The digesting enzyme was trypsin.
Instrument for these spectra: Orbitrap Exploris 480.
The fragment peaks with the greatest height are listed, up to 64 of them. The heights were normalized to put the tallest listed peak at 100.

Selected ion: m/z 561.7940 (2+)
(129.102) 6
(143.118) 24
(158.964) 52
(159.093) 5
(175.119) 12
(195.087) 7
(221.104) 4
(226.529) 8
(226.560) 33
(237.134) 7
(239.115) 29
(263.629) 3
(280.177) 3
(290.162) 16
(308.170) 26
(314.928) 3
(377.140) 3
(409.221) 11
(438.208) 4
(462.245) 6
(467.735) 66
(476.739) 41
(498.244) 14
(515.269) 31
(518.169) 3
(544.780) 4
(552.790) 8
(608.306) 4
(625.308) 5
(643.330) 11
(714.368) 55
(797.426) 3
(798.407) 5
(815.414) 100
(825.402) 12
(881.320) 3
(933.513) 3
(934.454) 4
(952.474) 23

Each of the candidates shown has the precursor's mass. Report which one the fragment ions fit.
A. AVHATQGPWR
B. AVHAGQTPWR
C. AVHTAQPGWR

Candidate C, AVHTAQPGWR.

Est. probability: 0.99
Fragment annotation: a2 (143.118), imm W (159.093), y1 (175.119), internal HT-H2O (221.104), internal VH (237.134), internal HT (239.115), a3 (280.177), b3-H2O (290.162), b3 (308.170), b4 (409.221), internal HTAQ (438.208), b5-H2O (462.245), y8-H2O++ (467.735), y8++ (476.739), y4-NH3 (498.244), y4 (515.269), p-H2O++ (552.790), b6 (608.306), y5 (643.330), y6 (714.368), y7 (815.414), y8-H2O (934.454), y8 (952.474)